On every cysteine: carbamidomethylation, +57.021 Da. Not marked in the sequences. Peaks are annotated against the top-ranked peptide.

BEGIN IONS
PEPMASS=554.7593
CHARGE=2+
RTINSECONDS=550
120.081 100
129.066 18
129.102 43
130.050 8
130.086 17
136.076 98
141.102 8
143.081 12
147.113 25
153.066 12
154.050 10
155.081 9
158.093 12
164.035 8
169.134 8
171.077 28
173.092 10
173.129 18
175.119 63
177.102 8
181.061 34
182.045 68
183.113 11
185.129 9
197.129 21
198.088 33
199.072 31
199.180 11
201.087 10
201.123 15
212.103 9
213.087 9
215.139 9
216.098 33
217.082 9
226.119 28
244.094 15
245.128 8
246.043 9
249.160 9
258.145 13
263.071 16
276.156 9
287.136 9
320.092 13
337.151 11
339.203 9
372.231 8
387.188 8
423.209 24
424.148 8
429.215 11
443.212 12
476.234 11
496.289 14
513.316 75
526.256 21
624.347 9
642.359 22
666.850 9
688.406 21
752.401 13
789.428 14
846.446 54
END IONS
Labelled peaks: 175.119: y1 +R; 513.316: y4 +PQI; 642.359: y5 +E; 789.428: y6 +F; 846.446: y7 +G; 263.071: b2 +DM[+15.9949]; 320.092: b3 +G; 158.093: y1-NH3; 496.289: y4-NH3; 624.347: y5-H2O; 199.072: b2-CH4SO; 339.203: internal PQI; 120.081: F immonium
Possible identities:
* DM[+15.9949]GFEPQIR 0.99
Theoretical neutral mass: 1107.5019 Da
Precursor mass error: +1.9 ppm
Intensity explained: 33%
Specificity: one end was not made by the enzyme
Order not shown by the fragments: D1-M2, P6-I8

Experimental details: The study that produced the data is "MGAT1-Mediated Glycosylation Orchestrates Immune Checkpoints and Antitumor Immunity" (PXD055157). In terms of species, the sample is from Homo sapiens. Conditions of this sample: strain: MDA-MB-468; material: cell lysate; extract: anti-Flag immunopurification, on-bead digest. Digestion: trypsin. How were the spectra acquired? On Q Exactive Plus, using HCD.